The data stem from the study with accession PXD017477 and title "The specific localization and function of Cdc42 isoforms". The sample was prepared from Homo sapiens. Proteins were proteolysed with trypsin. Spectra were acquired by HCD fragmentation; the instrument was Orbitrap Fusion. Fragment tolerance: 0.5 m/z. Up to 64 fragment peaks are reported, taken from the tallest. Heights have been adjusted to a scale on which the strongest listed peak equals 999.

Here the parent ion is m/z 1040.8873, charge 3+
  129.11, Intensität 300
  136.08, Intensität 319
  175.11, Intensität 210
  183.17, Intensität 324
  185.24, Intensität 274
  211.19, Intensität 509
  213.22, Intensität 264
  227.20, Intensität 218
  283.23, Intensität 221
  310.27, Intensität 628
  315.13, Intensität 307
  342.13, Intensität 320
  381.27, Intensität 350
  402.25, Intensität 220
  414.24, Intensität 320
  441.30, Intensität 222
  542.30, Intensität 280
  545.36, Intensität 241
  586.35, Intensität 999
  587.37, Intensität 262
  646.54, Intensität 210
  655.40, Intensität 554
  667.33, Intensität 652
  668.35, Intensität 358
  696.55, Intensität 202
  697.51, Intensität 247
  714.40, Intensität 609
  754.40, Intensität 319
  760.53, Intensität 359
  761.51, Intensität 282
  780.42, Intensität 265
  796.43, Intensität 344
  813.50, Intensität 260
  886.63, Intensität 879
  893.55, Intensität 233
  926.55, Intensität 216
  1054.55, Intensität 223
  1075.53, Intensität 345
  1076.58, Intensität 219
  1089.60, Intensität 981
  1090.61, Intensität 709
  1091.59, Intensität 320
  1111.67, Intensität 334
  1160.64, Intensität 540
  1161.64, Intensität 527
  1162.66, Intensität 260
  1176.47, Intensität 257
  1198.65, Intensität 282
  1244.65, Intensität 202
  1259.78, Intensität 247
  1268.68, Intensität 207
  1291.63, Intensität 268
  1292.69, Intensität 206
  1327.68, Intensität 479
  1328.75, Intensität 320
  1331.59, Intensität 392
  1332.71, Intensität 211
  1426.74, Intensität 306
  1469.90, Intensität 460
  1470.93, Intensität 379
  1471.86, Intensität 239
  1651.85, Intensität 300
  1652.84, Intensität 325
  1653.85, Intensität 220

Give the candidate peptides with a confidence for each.
VLTEFTREVTDTQMPLVAPVILPEMYK
Posterior probability: 0.99
Alternatives: none found

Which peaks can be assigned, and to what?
{"y2": 310.27, "y3": 441.30, "y5": 667.33, "y6": 780.42, "y7": 893.55, "y9": 1089.60, "y9++": 545.36, "y10": 1160.64, "y11": 1259.78, "y13": 1469.90, "b2": 213.22, "b9": 1075.53, "b11": 1291.63, "b11++": 646.54, "b14": 1651.85, "y1-H2O": 129.11, "a2": 185.24, "imm(Y)": 136.08, "y5 isotope": 668.35, "b9 isotope": 1076.58, "y9 isotope": 1090.61, "b11 isotope": 1292.69, "y13 isotope": 1470.93, "b14 isotope": 1652.84}

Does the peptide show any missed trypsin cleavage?
Yes: after R7 (1 in all).

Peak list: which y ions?
y2, y3, y5, y6, y7, y9, y10, y11 and y13.